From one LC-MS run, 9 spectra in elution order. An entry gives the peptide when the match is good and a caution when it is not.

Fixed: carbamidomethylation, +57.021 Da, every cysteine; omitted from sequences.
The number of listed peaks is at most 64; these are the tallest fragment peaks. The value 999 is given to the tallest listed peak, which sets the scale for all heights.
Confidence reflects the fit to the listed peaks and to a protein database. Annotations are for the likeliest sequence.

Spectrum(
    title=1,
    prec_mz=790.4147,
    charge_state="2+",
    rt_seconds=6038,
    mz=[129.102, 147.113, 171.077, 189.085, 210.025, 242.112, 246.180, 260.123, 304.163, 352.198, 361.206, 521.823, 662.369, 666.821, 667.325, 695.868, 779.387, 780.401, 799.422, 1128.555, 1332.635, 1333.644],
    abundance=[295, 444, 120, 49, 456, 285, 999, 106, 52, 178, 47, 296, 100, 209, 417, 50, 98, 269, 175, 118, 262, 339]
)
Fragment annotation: 147.113 [y1], 246.180 [y2], 361.206 [y3], 662.369 [y6], 799.422 [y7], 189.085 [b2], 260.123 [b3], 779.387 [b7], 1332.635 [b12], 666.821 [b12 2+], 129.102 [y1-H2O], 171.077 [b2-H2O], 242.112 [b3-H2O], 780.401 [p-H2O 2+], 667.325 [b12 2+ 13C], 1333.644 [b12 13C]
First choice: TSAYDKLHSTLDVK with an M+2 precursor
Match confidence: 65%
Could also be: STAYDKLHSTLDVK with an M+2 precursor (30%)
More than one peptide fits the precursor and some of the fragments.
Neutral mass: 1578.815 Da (M+2 peak)

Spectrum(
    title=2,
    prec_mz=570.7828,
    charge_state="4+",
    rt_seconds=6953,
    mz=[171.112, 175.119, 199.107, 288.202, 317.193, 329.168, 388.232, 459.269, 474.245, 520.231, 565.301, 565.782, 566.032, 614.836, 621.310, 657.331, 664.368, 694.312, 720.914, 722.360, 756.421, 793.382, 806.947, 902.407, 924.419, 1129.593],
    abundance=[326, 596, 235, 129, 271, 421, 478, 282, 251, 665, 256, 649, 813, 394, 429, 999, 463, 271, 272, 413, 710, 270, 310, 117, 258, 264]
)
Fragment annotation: 175.119 [y1], 474.245 [y4], 621.310 [y5], 722.360 [y6], 902.407 [b7], 520.231 [b8 2+], 565.782 [p-H2O 4+], 566.032 [p-NH3 4+]
First choice: AERTEWEHIVPAHTFGNQR with an M+2 precursor
Match confidence: 90%
Chemical formula: C100H148N32O30 | Source protein: Endonuclease I (endA, Q88HI2) | Neutral mass: 2279.102 Da (M+2 peak) | Residues the ladder does not order: A1-E7, I9-H13, G16-Q18

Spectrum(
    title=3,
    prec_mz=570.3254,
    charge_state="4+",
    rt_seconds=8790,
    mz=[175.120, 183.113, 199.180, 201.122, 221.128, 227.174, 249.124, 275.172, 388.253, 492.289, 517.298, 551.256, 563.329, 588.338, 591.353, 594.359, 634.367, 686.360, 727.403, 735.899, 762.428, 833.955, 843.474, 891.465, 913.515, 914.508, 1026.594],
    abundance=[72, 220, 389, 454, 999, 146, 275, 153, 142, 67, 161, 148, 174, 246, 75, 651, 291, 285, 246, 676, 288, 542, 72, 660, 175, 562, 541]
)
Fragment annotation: 275.172 [y3], 388.253 [y4], 517.298 [y5], 588.338 [y6], 686.360 [y13 2+], 735.899 [y14 2+], 833.955 [y16 2+], 594.359 [b6-H2O], 201.122 [a2]
First choice: EVGVKVPVVVRLEGNN[Deamidated]AELGAK
Match confidence: 45%
Could also be: EVGVKVPVVVRLEGN[Deamidated]NAELGAK (40%)
Localization is not certain.
Source protein: Succinate--CoA ligase [ADP-forming] subunit beta (sucC, Q88FB2) | Neutral mass: 2277.272 Da

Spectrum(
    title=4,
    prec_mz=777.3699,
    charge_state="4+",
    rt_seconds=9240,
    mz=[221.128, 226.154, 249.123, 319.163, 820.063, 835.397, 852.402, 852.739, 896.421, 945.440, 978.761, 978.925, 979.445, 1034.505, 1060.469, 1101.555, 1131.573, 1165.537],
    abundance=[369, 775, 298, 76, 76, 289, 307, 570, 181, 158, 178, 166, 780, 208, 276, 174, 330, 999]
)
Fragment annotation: 319.163 [y3], 1101.555 [y9], 835.397 [y15 2+], 978.925 [y18 2+], 1060.469 [y19 2+], 1165.537 [y21 2+], 820.063 [y22 3+], 852.402 [y23 3+], 852.739 [y23 3+ 13C]
First choice: TATFMPKPLYGDN[Deamidated]GSGMHVHMSIWKDGK
Match confidence: 60%
Could also be: TATFMPKPLYGDN[Deamidated]GSGMHVHMSLWKDGK (25%)
The sequence fits with Ile and with Leu.
Neutral mass: 3105.450 Da

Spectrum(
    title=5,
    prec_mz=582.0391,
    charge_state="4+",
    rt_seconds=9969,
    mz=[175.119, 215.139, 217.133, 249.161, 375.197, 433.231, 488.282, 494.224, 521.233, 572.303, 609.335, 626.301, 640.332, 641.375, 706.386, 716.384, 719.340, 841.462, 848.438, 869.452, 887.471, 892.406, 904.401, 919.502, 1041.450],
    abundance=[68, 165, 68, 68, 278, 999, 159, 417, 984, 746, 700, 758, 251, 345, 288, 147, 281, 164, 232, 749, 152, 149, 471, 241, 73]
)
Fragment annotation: 375.197 [y4], 488.282 [y5], 904.401 [y9], 1041.450 [y10], 521.233 [y10 2+], 626.301 [y12 2+], 719.340 [y13 2+], 887.471 [b7], 609.335 [b5-H2O], 706.386 [b6-H2O], 869.452 [b7-H2O], 215.139 [a2]
First choice: ELLRDPYWPLHADDDLGGNK with an M+1 precursor
Match confidence: 90%
Chemical formula: C104H154N28O33 | Source protein: Xenobiotic reductase (PP_1478, Q88MU0) | Neutral mass: 2324.127 Da (M+1 peak) | Residues the ladder does not order: E1-Y7, P9-L10, A12-D15, G17-K20

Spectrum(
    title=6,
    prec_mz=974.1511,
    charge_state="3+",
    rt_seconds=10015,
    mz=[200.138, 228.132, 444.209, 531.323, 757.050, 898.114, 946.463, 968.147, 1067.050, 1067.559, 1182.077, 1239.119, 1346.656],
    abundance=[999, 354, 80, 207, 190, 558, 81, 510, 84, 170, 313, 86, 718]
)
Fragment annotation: 531.323 [y5], 946.463 [y17 2+], 1067.050 [y19 2+], 1182.077 [y21 2+], 1346.656 [y24 2+], 228.132 [b2], 444.209 [b4], 200.138 [a2], 968.147 [p-NH3 3+], 1067.559 [y19 2+ 13C]
First choice: NITDIDDKIINRANENGETFDALTAR with an M+1 precursor
Match confidence: 35%
Could also be: NITDIDDKIINRANENGESFEALTAR with an M+1 precursor (25%)
More than one peptide fits the precursor and some of the fragments.
Neutral mass: 2919.431 Da (M+1 peak)

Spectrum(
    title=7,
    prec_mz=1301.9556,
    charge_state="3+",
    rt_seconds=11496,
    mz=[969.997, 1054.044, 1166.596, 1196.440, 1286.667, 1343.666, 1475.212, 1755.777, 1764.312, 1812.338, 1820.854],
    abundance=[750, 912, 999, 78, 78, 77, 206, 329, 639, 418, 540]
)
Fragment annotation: 969.997 [b17 2+], 1054.044 [b19 2+], 1166.596 [b21 2+], 1343.666 [b25 2+], 1764.312 [b32 2+], 1820.854 [b33 2+], 1812.338 [b33-NH3 2+]
First choice: QQAPRPQQAQQRPAPQQPAPQPAADFDSFDDDIPF with an M+1 precursor
Match confidence: 30%
Could also be: QQAQRPQQAPQRPAPQQPAPQPAADFDSFDDDIPF with an M+1 precursor (30%)
More than one peptide fits the precursor and some of the fragments.
Neutral mass: 3902.845 Da (M+1 peak)

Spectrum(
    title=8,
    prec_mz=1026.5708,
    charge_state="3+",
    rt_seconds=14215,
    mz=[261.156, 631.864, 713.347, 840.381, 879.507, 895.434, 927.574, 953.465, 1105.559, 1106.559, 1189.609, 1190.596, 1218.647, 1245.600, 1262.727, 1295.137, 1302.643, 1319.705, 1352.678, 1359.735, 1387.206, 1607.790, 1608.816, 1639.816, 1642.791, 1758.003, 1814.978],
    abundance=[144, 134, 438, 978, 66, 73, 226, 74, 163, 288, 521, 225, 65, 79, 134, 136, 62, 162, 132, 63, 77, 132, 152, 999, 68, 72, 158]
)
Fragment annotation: 261.156 [y2], 927.574 [y8], 1262.727 [y11], 631.864 [y11 2+], 1758.003 [y16], 879.507 [y16 2+], 895.434 [b7], 1105.559 [b9], 1218.647 [b10], 1319.705 [b11], 1814.978 [b16], 1359.735 [y12-H2O], 1106.559 [b9 13C]
First choice: YFRDEIAPIITPIGLDPTHPFPLLVNK with an M+1 precursor
Match confidence: 90%
Chemical formula: C147H226N34O38 | Source protein: Polyphosphate kinase (ppk, Q88CG4) | Neutral mass: 3076.691 Da (M+1 peak) | Residues the ladder does not order: Y1-A7, P8-I9, P12-D16, P17-H19, P20-V25, N26-K27

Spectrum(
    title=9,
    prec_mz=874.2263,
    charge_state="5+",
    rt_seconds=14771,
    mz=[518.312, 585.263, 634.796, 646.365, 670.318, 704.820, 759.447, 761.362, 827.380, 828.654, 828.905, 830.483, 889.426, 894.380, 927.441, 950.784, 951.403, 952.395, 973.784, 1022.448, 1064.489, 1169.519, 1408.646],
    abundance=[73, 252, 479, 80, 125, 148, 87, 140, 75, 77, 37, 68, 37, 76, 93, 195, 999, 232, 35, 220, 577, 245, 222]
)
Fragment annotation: 518.312 [y4], 646.365 [y5], 759.447 [y6], 830.483 [y7]
First choice: SGLRYDPDMGRDAPLFYTASGHAWLASLDDEQALQMVLR with an M+1 precursor
Match confidence: 60%
Neutral mass: 4366.095 Da (M+1 peak)

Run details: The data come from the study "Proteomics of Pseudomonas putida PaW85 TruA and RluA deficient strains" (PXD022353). The sample was sourced from Pseudomonas putida KT2440. Sample conditions: strain: PaW85 (KT2440 isogenic); material: whole cells; genotype: truA deletion; medium: M9 glucose + casamino acids; time: mid-log phase. The digesting enzyme was trypsin. Instrument for these spectra: LTQ Orbitrap XL.